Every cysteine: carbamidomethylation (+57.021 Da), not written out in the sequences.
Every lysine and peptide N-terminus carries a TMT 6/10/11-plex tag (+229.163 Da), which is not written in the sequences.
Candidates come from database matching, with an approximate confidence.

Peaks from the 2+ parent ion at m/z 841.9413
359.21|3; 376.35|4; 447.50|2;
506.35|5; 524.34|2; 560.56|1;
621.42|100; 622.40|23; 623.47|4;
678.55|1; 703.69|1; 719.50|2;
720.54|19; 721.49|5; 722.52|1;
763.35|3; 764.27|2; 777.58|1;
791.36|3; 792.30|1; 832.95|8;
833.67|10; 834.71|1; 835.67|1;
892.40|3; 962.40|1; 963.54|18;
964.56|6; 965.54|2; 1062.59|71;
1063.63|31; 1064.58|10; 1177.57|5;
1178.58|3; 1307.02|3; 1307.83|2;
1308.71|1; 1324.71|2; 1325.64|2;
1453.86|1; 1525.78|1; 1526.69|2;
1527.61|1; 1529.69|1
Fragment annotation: 621.42: b3 | 1062.59: y8 | 1063.63: y8 iso1 | 622.40: b3 iso1 | 720.54: y4 | 963.54: b7 | 832.95: p-H2O 2+ | 964.56: b7 iso1 | 721.49: y4 iso1 | 1177.57: y9 | 506.35: b2 | 376.35: y1 | 763.35: a5 | 1178.58: y9 iso1 | 892.40: y6 | 791.36: b5 | 1325.64: y10 iso1 | 1324.71: y10 | 792.30: b5 iso1
ID: EFN(+0.98)GLGDCLAK
How sure: 99%
PTMs: deamidation on N3 | Elemental formula: C68[13C]8H121N15[15N]2O23S | Theoretical neutral mass: 1681.8751 Da | Intensity explained: 84% | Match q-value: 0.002 | Observed mass: 1681.868 Da | Order not fixed by the main ion series: G4-L5, G6-D7, C8-A10

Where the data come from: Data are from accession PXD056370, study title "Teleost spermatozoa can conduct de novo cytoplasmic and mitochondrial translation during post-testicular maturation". Material from Sparus aurata was analysed. enzyme=trypsin. Fragment ions were generated by CID. Fragment tolerance: 0.5 m/z.